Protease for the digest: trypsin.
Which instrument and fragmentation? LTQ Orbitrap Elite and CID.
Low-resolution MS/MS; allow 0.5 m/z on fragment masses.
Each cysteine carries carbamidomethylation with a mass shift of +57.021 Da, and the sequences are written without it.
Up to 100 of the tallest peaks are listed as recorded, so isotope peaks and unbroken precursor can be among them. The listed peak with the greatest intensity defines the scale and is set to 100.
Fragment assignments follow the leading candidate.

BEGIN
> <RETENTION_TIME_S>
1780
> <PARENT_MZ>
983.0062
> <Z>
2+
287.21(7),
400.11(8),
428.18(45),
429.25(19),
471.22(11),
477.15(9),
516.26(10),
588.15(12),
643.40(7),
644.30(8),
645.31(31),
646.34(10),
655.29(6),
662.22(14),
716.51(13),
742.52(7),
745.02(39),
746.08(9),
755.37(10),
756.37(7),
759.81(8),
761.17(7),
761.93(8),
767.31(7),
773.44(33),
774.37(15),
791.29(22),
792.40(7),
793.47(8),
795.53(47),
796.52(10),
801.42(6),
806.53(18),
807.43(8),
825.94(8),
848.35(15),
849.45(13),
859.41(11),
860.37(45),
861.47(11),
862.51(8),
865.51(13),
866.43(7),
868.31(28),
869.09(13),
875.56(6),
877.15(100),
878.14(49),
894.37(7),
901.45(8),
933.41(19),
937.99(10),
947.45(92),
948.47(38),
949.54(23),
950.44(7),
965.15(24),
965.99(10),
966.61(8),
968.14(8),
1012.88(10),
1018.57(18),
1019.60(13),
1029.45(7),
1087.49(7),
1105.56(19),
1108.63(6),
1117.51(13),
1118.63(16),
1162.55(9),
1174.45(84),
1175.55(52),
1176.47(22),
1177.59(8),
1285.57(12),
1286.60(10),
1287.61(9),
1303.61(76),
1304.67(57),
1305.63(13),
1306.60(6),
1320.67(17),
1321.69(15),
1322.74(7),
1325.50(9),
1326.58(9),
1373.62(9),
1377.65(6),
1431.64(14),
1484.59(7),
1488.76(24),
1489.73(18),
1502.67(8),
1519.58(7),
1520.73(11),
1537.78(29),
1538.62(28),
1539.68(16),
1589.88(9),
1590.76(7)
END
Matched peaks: 428.18 -> y_4+ | 477.15 -> b_4+ | 516.26 -> b_5-H2O+ | 588.15 -> y_5+ or y_11++ | 643.40 -> y_12-H2O++ | 644.30 -> b_6-H2O+ | 645.31 -> y_6+ | 646.34 -> y_6+ isotope | 662.22 -> b_6+ | 716.51 -> y_13++ | 745.02 -> y_14++ | 755.37 -> y_7-H2O+ | 773.44 -> y_7+ or b_7-H2O+ | 791.29 -> b_7+ | 792.40 -> b_7+ isotope | 795.53 -> y_15++ | 848.35 -> b_8+ | 860.37 -> y_8+ | 861.47 -> y_8+ isotope | 877.15 -> y_16++ | 933.41 -> y_17++ | 947.45 -> y_9+ | 948.47 -> y_9+ isotope | 1018.57 -> b_9+ | 1019.60 -> b_9+ isotope | 1087.49 -> b_10-H2O+ | 1105.56 -> b_10+ | 1117.51 -> y_10+ | 1174.45 -> y_11+ | 1175.55 -> y_11+ isotope | 1285.57 -> y_12-H2O+ | 1303.61 -> y_12+ | 1304.67 -> y_12+ isotope | 1320.67 -> b_12+ | 1321.69 -> b_12+ isotope | 1377.65 -> b_13+ | 1431.64 -> y_13+ | 1488.76 -> y_14+ | 1489.73 -> y_14+ isotope | 1519.58 -> b_14-H2O+ | 1520.73 -> b_14-NH3+ | 1537.78 -> b_14+ | 1538.62 -> b_14+ isotope | 1589.88 -> y_15+ | 1590.76 -> y_15+ isotope
Best candidate: VIYTGKEGK(ac)SSQGCPIAK, probability 99%
Mods: acetylation on K9; Intensity explained: 66%; Backbone bonds with an ion: 13 of 17; Measured neutral mass: 1963.998 Da; Order not shown by the fragments: S11-Q12, P15-K18